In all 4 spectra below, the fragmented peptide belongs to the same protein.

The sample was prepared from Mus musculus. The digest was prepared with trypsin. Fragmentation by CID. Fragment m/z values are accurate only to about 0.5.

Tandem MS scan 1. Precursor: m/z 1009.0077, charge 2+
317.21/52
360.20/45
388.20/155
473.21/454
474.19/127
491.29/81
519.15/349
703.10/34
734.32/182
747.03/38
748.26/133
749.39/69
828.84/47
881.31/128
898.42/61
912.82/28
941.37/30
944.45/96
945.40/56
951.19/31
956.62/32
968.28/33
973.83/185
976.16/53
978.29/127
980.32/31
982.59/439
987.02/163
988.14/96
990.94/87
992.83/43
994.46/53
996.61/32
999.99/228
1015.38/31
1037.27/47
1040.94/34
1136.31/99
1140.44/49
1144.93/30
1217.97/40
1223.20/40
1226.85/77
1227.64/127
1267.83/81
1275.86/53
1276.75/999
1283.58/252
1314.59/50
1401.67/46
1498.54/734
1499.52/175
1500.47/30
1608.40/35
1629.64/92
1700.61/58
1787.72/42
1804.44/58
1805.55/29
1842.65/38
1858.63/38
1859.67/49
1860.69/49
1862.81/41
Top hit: [TMT6plex]-SAMPSSSC[Carbamidomethyl]VFPTFTLR (confidence 99%)
Peak labels:
- b(1), 317.21
- a(2), 360.20
- b(2), 388.20
- a(3), 491.29
- b(3), 519.15
- b(5), 703.10
- y(6), 734.32
- y(7), 881.31
- y(8), 980.32
- p-H2O++, 999.99
- b(8), 1037.27
- b(9), 1136.31
- y(9), 1140.44
- y(10), 1227.64
- b(10), 1283.58
- y(11), 1314.59
- y(12), 1401.67
- y(13), 1498.54
- y(13) isotope, 1499.52
- y(14), 1629.64
- y(15), 1700.61
- b(15), 1842.65

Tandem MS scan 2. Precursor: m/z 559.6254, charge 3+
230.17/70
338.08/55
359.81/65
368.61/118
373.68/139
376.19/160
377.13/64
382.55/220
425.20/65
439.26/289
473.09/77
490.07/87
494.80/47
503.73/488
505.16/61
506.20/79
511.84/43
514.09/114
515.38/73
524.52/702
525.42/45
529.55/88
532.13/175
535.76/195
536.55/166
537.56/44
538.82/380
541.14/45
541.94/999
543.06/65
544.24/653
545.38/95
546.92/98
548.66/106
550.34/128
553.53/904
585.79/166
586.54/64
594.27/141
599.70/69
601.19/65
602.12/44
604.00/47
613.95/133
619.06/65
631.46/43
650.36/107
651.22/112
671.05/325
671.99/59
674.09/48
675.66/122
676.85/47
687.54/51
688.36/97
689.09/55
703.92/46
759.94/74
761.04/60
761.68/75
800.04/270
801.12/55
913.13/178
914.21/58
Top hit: [TMT6plex]-FHSYLEGYIYR (confidence 99%)
Peak labels:
- y(2), 338.08
- b(4)++, 382.55
- b(5)++, 439.26
- b(6)++, 503.73
- b(2), 514.09
- y(8)-H2O++, 529.55
- b(7)++, 532.13
- y(8)++, 538.82
- p-H2O+++, 553.53
- b(3), 601.19
- y(4), 613.95
- y(10)++, 650.36
- y(5), 671.05
- y(5) isotope, 671.99
- y(6), 800.04
- y(6) isotope, 801.12
- y(7), 913.13
- y(7) isotope, 914.21

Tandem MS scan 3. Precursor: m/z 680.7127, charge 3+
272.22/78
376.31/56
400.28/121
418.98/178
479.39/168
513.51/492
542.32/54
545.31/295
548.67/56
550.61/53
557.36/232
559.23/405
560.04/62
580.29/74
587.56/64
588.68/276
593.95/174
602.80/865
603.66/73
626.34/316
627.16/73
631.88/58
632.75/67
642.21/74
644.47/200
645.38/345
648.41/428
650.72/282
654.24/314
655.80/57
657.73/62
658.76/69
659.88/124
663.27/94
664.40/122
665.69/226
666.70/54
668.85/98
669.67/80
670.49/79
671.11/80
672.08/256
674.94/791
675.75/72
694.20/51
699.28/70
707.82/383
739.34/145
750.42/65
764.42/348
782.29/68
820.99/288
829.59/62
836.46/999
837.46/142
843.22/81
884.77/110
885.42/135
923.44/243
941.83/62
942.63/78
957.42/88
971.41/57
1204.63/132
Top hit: [TMT6plex]-RAELSGNC[Carbamidomethyl]SPLLIQPR (confidence 99%)
Peak labels:
- y(2), 272.22
- y(3), 400.28
- y(7)++, 418.98
- b(7)++, 479.39
- y(4), 513.51
- y(9)++, 542.32
- b(8)++, 559.23
- b(9)-H2O++, 593.95
- b(9)++, 602.80
- y(5), 626.34
- y(5) isotope, 627.16
- y(12)++, 671.11
- p-H2O+++, 674.94
- b(4), 699.28
- b(11)++, 707.82
- y(6), 739.34
- b(12)++, 764.42
- b(13)++, 820.99
- y(7), 836.46
- y(7) isotope, 837.46
- b(6), 843.22
- b(14)++, 885.42
- y(8), 923.44
- b(7), 957.42
- b(9), 1204.63

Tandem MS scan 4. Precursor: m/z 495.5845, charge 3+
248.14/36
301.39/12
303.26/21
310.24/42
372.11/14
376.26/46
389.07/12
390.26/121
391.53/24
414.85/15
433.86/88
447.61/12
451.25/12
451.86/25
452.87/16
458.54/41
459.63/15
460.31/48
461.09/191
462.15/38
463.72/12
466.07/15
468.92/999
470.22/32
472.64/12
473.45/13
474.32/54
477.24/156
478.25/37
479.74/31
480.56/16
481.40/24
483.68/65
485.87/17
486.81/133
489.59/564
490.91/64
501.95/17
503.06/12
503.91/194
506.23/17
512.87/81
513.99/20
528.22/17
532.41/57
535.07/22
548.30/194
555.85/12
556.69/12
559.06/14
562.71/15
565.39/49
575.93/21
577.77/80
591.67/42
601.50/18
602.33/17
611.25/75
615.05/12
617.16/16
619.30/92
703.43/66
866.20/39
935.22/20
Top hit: [TMT6plex]-FYYYSAASQR (confidence 99%)
Peak labels:
- y(2), 303.26
- y(6)++, 310.24
- y(3), 390.26
- b(4)++, 433.86
- y(4), 461.09
- y(4) isotope, 462.15
- b(5)++, 477.24
- p-H2O+++, 489.59
- b(6)-H2O++, 503.91
- b(6)++, 512.87
- y(5), 532.41
- b(7)++, 548.30
- y(6), 619.30
- b(3), 703.43

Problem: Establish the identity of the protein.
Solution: Rho GTPase-activating protein 39 (Arhgap39, P59281).

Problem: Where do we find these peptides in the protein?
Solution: FYYYSAASQR (80-89), RAELSGNCSPLLIQPR (274-289), SAMPSSSCVFPTFTLR (664-679), FHSYLEGYIYR (814-824).

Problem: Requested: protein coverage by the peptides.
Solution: Residue count: 53 covered of 1107 total (5%).